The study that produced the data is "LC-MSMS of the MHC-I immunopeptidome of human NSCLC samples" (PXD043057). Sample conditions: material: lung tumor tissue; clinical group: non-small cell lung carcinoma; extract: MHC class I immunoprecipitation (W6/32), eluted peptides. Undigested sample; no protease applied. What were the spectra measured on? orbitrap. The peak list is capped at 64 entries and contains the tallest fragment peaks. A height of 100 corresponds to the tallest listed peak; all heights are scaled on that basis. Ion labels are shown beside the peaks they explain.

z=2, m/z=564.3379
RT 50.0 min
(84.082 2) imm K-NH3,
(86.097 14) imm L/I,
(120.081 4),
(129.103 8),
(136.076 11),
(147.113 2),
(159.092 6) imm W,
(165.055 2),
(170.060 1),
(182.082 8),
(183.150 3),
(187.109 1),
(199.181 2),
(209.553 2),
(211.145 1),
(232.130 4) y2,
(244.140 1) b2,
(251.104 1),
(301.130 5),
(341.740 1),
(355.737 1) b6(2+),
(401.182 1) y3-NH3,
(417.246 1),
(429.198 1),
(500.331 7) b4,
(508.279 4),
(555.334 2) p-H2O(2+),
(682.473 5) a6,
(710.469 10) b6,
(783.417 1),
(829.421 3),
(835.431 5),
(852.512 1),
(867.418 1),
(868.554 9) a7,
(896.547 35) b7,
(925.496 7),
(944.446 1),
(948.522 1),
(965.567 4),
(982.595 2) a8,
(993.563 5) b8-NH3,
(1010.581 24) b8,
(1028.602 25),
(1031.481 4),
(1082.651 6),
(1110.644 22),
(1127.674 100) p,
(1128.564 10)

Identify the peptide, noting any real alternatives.
SRKKPIWNV
Match confidence: 99%

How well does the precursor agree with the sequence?
The error is +0.1 ppm, given a calculated m/z of 564.3378.

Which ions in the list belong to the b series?
b2, b4, b6, b7 and b8.